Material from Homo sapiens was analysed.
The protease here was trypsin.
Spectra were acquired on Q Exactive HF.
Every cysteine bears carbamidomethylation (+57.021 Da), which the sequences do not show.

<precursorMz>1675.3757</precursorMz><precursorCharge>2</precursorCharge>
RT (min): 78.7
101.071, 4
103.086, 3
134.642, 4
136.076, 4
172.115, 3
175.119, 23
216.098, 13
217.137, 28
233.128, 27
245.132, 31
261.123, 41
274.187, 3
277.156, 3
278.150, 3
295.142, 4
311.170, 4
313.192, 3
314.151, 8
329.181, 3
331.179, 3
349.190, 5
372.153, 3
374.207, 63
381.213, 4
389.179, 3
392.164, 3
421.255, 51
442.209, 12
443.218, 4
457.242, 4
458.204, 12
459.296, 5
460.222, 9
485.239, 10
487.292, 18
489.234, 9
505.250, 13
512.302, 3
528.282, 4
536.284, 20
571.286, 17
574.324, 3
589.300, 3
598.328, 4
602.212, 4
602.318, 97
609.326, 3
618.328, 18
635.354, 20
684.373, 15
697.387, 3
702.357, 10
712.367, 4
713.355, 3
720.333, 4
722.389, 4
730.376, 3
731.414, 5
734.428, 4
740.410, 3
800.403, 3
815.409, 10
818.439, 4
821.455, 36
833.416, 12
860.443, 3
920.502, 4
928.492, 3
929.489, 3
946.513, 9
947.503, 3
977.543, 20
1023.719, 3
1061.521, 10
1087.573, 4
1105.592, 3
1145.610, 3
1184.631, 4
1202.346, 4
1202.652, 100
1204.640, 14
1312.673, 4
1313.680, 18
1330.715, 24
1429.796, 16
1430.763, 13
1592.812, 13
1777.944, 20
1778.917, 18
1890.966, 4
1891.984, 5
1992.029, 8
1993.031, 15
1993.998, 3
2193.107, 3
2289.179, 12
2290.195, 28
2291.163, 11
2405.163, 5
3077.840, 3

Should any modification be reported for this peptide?
No, there is none to report.

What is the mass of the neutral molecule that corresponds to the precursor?
3348.737 Da, where the mass equals 2 times (m/z − 1.00728).

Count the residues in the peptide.
30 residues in total.

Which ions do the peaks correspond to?
y1 +R = 175.12 | y2 +V = 274.19 | y3 +F = 421.26 | y4 +D = 536.28 | y5 +V = 635.35 | y6 +V = 734.43 | y7 +S = 821.46 | y8 +V = 920.50 | y9 +G = 977.54 | y10 +Q = 1105.59 | y11 +P = 1202.65 | y12 +Q = 1330.72 | y13 +V = 1429.80 | y14 +Y = 1592.81 | y16 +GQ = 1777.94 | y18 +TL = 1992.03 | y21 +PSI = 2289.18 | b2 +ML = 245.13 | b4 +SQ = 460.22 | b6 +PY = 720.33 | b7 +L = 833.42 | b8 +L = 946.51 | b9 +D = 1061.52 | y5-NH3 = 618.33 | y10-H2O = 1087.57 | y11-H2O = 1184.63 | y12-NH3 = 1313.68 | b3-H2O = 314.15 | b4-H2O = 442.21 | b7-H2O = 815.41 | b8-H2O = 928.49 | b8-NH3 = 929.49 | a2 = 217.14 | internal SQ = 216.10 | internal PY-CO = 233.13 | internal PY = 261.12 | internal YL = 277.16 | internal LSQ-H2O = 311.17 | internal LSQ = 329.18 | internal PYL = 374.21 | internal QPY = 389.18 | internal PYLL = 487.29 | internal PYLLD = 602.32 | imm Q = 101.07 | imm Y = 136.08 | y18 isotope = 1993.03 | y21 isotope = 2290.20

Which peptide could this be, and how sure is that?
#1 MLSQPYLLDPSITLGQYVQPQGVSVVDFVR, probability 0.99